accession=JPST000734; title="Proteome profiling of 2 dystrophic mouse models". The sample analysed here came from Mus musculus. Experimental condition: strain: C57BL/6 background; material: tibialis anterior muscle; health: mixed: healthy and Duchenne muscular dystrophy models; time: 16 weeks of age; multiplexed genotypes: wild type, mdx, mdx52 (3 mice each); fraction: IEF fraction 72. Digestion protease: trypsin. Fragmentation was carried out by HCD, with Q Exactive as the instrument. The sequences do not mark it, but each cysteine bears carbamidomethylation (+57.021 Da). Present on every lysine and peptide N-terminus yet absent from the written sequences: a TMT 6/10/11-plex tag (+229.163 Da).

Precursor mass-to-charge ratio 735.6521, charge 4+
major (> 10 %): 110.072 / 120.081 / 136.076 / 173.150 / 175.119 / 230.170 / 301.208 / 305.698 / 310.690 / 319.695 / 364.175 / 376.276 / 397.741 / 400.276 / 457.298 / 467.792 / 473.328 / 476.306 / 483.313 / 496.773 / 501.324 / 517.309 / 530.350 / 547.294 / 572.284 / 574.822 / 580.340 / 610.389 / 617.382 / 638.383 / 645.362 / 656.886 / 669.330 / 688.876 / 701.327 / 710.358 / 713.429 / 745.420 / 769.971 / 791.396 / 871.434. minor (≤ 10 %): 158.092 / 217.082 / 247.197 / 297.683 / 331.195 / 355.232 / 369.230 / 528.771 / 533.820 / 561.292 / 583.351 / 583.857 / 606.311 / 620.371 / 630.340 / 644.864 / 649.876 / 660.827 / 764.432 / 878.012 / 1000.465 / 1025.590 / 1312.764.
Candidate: AVTHVGM[Oxidation]DESEIIFVDW[Dioxidation]KK
Certainty: 0.90
Lower-ranked matches: none close
Formula: C124[13C]12H214N27[15N]3O39S
Error: +2.5 ppm
Matched intensity: 58%
Residues the ladder does not order: M7-D8, S10-E11, W17-K18
Matched peaks:
110.072 → H immonium
230.170 → cleaved tag
501.324 → b3
319.695 → b4++
376.276 → y1
638.383 → b4
476.306 → y3++
400.276 → b2
483.313 → b3-H2O
301.208 → b1
656.886 → y6++
120.081 → F immonium
467.792 → y3-NH3++
713.429 → y7++
473.328 → a3
310.690 → b4-H2O++
397.741 → b6++
701.327 → b11++
610.389 → a4
769.971 → y8++
583.857 → y5++ isotope
369.230 → b5++
528.771 → b8++
583.351 → y5++
1312.764 → y6
217.082 → ES internal
620.371 → b4-H2O
533.820 → y4++
878.012 → y10++